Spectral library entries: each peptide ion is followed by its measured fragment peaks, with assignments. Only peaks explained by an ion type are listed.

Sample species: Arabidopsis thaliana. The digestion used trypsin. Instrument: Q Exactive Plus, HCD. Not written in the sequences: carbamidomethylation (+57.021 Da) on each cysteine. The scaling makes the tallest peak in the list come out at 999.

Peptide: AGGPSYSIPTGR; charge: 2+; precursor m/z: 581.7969
136.076 (rel. int. 898) imm. Y
175.119 (rel. int. 320) y1
212.103 (rel. int. 311) int. GGP
242.113 (rel. int. 154) int. GPS
413.214 (rel. int. 260) y4-NH3
430.240 (rel. int. 999) y4
543.323 (rel. int. 239) y5
630.356 (rel. int. 810) y6
793.421 (rel. int. 456) y7
880.451 (rel. int. 405) y8
Estimated confidence: 0.99

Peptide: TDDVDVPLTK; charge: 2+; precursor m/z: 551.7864
129.102 (rel. int. 182) y1-H2O
130.086 (rel. int. 80) y1-NH3
147.113 (rel. int. 113) y1
183.149 (rel. int. 125) int. PL-CO
187.107 (rel. int. 225) int. DV-CO
189.087 (rel. int. 354) a2
199.071 (rel. int. 59) b2-H2O
211.144 (rel. int. 179) int. PL
215.102 (rel. int. 128) int. DV
217.082 (rel. int. 397) b2
230.150 (rel. int. 122) y2-H2O
231.061 (rel. int. 58) int. DD
248.160 (rel. int. 406) y2
312.156 (rel. int. 57) int. DVP
312.192 (rel. int. 210) int. PLT
314.097 (rel. int. 90) b3-H2O
330.129 (rel. int. 155) int. DDV
332.108 (rel. int. 457) b3
361.243 (rel. int. 71) y3
440.286 (rel. int. 114) y4-H2O
458.297 (rel. int. 999) y4
557.365 (rel. int. 189) y5
672.394 (rel. int. 173) y6
886.488 (rel. int. 88) y8
Estimated confidence: 0.99